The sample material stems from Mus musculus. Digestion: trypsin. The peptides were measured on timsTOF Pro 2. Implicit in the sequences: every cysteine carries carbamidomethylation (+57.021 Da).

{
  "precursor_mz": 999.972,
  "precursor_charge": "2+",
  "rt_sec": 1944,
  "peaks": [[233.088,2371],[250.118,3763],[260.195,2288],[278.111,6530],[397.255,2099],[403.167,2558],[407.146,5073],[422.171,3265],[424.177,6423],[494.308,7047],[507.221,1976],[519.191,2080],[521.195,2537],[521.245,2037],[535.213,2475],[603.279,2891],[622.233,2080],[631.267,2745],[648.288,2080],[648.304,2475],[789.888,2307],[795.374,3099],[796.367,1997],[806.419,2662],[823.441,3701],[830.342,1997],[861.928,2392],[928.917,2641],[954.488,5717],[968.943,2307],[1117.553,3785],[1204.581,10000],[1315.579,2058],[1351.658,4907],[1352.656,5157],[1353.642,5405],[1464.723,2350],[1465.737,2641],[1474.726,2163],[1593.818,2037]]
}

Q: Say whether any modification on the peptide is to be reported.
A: No, there is none to report.

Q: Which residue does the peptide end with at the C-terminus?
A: K (lysine).

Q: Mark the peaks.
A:
m/z 260.195: y2+ +LK
m/z 397.255: y3+ +H
m/z 494.308: y4+ +P
m/z 823.441: y7+ +NSQ
m/z 954.488: y8+ +M
m/z 1117.553: y9+ +Y
m/z 1204.581: y10+ +S
m/z 1351.658: y11+ +F
m/z 1464.723: y12+ +L
m/z 278.111: b2+ +NY
m/z 535.213: b4+ +EQ
m/z 648.304: b5+ +L
m/z 795.374: b6+ +F
m/z 806.419: y7-NH3+
m/z 631.267: b5-NH3+
m/z 250.118: a2+
m/z 507.221: a4+
m/z 1352.656: y11+ iso1
m/z 1465.737: y12+ iso1

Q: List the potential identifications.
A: NYEQLFSYMNSQPHLK
Estimated probability: 0.99

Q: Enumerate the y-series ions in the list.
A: y2, y3, y4, y7, y8, y9, y10, y11 and y12.

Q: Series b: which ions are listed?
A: b2, b4, b5 and b6.